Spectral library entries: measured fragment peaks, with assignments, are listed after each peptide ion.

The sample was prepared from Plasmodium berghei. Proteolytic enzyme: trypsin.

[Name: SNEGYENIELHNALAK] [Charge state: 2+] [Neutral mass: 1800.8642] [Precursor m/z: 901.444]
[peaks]
388.156 | 2.7
523.209 | 3.4
523.223 | 2.8
593.235 | 4.6
617.227 | 2.4
617.837 | 3.3 y(11)-NH3^2
620.356 | 4.0
626.341 | 3.4 y(11)^2
626.838 | 3.8 y(11)^2 iso1
653.375 | 2.7 y(6)
654.332 | 4.3
669.334 | 1.4
669.423 | 1.1
670.378 | 1.8
675.387 | 2.9
680.259 | 2.8 b(6)
708.363 | 4.2
720.861 | 2.9
735.355 | 3.1
736.853 | 4.0
736.890 | 7.6
749.290 | 2.2
759.256 | 2.3
760.485 | 3.7
764.261 | 2.4
766.473 | 3.8
777.393 | 2.6
778.868 | 1.9
779.375 | 2.6
798.350 | 1.3
800.912 | 4.1 y(14)^2
803.567 | 1.4
806.404 | 2.6
820.868 | 1.9
855.310 | 1.3
857.939 | 2.5 y(15)^2
862.363 | 2.7
868.521 | 2.6
877.490 | 2.2 y(8)-H2O
892.433 | 7.1 precursor-H2O^2
895.505 | 2.7 y(8)
895.547 | 4.2
895.744 | 2.9
897.496 | 2.0
899.550 | 1.4
903.765 | 1.7
905.195 | 1.1
905.718 | 3.0
906.490 | 3.2
907.381 | 2.6 b(8)
907.833 | 1.3
1008.582 | 4.6 y(9)
1036.423 | 3.4 b(9)
1122.624 | 2.8 y(10)
1131.486 | 2.1 b(10)-H2O
1150.518 | 2.1
1251.688 | 2.1 y(11)
1365.631 | 2.1
1401.628 | 2.1
1472.744 | 2.3
1801.872 | 100.0 precursor
//
Estimated probability: 99%

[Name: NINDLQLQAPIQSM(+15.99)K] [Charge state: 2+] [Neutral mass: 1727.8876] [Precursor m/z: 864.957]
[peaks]
202.093 | 13.9
294.157 | 19.4
298.139 | 6.9
357.202 | 18.6
449.210 | 13.8
457.201 | 14.5 b(4)
484.247 | 13.2
509.237 | 16.2 y(4)
542.291 | 9.1
545.283 | 6.7
549.276 | 11.9
570.293 | 9.8 b(5)
587.324 | 42.4
601.334 | 12.0
620.212 | 20.4
634.284 | 20.0
641.246 | 8.5
655.425 | 20.8
665.300 | 7.8
668.500 | 7.8
681.324 | 10.6 b(6)-NH3
685.361 | 14.2 y(12)-H2O^2
698.351 | 39.7 b(6)
703.346 | 19.5
719.376 | 100.0 y(6)
719.401 | 12.0
724.596 | 8.3
727.374 | 11.4
751.382 | 21.9 y(13)^2
777.349 | 16.5
783.407 | 7.1
790.423 | 49.6 y(7)
793.420 | 12.0 b(7)-H2O
793.442 | 14.3
808.440 | 11.1
811.435 | 21.9 b(7)
812.424 | 26.7
812.449 | 10.6
822.923 | 16.5
828.480 | 7.2
835.457 | 14.5
837.453 | 14.8
839.392 | 6.7
840.530 | 6.7
842.441 | 15.5
856.441 | 41.2 precursor-NH3^2
882.480 | 7.7
901.438 | 11.0 y(8)-NH3
918.476 | 48.2 y(8)
919.809 | 7.2
928.462 | 9.6
932.509 | 10.2
993.516 | 9.4 b(9)-NH3
1001.503 | 18.2
1010.529 | 7.7 b(9)
1031.552 | 21.7 y(9)
1106.593 | 13.4
1107.613 | 19.7
1141.603 | 15.7 y(10)-H2O
1152.578 | 9.5
1160.603 | 6.8
1226.661 | 8.1
1348.736 | 6.9 b(12)
1728.883 | 51.0
//
Estimated probability: 99%

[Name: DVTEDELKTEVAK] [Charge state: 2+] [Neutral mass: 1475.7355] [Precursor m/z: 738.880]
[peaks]
316.158 | 2.2
345.067 | 2.5
346.138 | 2.8
360.112 | 2.4
367.129 | 3.0
464.253 | 2.1
474.225 | 4.0
479.267 | 3.1
493.195 | 3.9
529.303 | 3.4 y(5)-H2O
542.207 | 3.1 b(5)-H2O
547.311 | 6.3 y(5)
566.706 | 3.4
588.250 | 2.7
591.815 | 3.6
605.320 | 2.8
632.354 | 5.5
639.310 | 2.6
643.387 | 2.7
654.248 | 3.0
671.262 | 3.0 b(6)-H2O
673.359 | 3.3
676.404 | 3.6
681.361 | 2.9 y(12)^2
689.279 | 2.2
690.294 | 3.2
699.856 | 5.6
712.350 | 2.3
721.365 | 3.0
729.873 | 10.6 precursor-H2O^2
772.223 | 2.9
772.436 | 2.1
786.353 | 3.0
787.376 | 2.8
788.461 | 2.6
788.487 | 2.5 y(7)
790.505 | 2.7
802.340 | 4.6 b(7)
815.413 | 2.0
845.391 | 2.3
858.461 | 4.4
863.245 | 2.4
867.982 | 3.1
917.537 | 7.3 y(8)
918.530 | 9.1
946.195 | 2.5
946.446 | 2.6
988.468 | 2.1
1003.509 | 2.2
1016.502 | 2.1
1026.353 | 2.9
1032.548 | 9.4 y(9)
1032.568 | 4.2
1046.517 | 3.0
1144.582 | 2.9 y(10)-NH3
1160.517 | 2.9 b(10)
1161.573 | 3.1
1161.605 | 8.9 y(10)
1219.634 | 3.5
1244.635 | 2.9 y(11)-H2O
1259.561 | 2.7
1262.648 | 31.9 y(11)
1262.677 | 2.1
1476.751 | 100.0 precursor
//
Estimated probability: 99%